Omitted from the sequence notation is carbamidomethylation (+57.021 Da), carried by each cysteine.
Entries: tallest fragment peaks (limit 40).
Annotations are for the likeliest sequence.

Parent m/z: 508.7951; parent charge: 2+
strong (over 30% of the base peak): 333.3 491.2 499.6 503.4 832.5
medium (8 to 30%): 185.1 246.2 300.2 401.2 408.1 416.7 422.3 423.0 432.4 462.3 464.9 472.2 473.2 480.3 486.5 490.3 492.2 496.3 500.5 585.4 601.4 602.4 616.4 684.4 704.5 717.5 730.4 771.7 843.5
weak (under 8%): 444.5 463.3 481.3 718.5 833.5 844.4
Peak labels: [(185.1, "b2"), (246.2, "y2"), (300.2, "b3"), (333.3, "y3"), (401.2, "b4"), (432.4, "y4"), (496.3, "b5-H2O"), (499.6, "precursor-H2O²⁺"), (503.4, "y5"), (585.4, "b6"), (616.4, "y6"), (684.4, "b7"), (717.5, "y7"), (832.5, "y8"), (833.5, "y8 isotope")]
Ranked matches: {"LADTLAVSAR": "99%"}
Modified residues: none | Theoretical neutral mass: 1015.5662 Da | Mass error: +9.3 ppm | Share of listed intensity explained: 53% | Protein's organism: Myxococcus xanthus | Specificity: one end was not made by the enzyme | Residues the ladder does not order: L1-A2, A9-R10

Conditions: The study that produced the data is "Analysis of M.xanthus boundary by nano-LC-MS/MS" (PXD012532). The sample material stems from Myxococcus xanthus DK 1622. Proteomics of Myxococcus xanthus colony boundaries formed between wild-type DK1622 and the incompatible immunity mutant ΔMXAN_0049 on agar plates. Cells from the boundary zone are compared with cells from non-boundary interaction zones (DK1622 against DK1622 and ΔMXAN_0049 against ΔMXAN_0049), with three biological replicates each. Experimental condition: strain: DK1622; material: colony cells from interaction zone; medium: CTT agar (1.5%); pairing: wild type with wild type (non-boundary); genotype: wild type. Digestion enzyme: trypsin. Mass spectrometer: LTQ Orbitrap Velos. Fragmentation method: CID. Fragment masses are of low resolution, good to about 0.5 m/z.